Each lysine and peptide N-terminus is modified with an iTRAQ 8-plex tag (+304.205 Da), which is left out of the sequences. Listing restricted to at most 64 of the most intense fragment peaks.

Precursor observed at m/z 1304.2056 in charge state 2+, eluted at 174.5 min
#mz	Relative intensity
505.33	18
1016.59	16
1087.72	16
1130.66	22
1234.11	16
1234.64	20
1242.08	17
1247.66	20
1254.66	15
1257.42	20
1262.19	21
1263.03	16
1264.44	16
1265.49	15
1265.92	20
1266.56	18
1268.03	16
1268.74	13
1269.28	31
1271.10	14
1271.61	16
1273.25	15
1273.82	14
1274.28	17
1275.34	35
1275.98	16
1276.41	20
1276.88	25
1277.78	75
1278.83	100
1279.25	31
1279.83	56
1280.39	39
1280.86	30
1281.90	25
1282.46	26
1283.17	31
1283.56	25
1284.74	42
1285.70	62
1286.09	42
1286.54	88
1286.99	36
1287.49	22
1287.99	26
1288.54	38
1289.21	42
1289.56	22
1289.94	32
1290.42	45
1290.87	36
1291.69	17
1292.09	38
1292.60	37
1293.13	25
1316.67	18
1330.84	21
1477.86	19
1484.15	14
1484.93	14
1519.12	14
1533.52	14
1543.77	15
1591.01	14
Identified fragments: 1016.59: y6; 1276.88: y8; 505.33: b2; 1130.66: b8; 1330.84: b10; 1477.86: b11; 1591.01: b12
Rank 1: EAPGPINFTVFLTMFGEK as its M+1 isotope - possible, 45%

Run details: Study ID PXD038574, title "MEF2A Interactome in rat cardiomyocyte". The specimen is from Rattus norvegicus. Sample conditions: strain: Sprague Dawley; material: primary neonatal cardiomyocytes; treatment: anti-Flag immunoprecipitation; medium: DMEM/F12 with 10% fetal bovine serum; mixed conditions: 3 Flag-MEF2A transfected and 3 non-transfected control IPs. Digestion protease: trypsin. Mass spectrometer Orbitrap Fusion, fragmentation CID. Fragment tolerance: 0.5 m/z.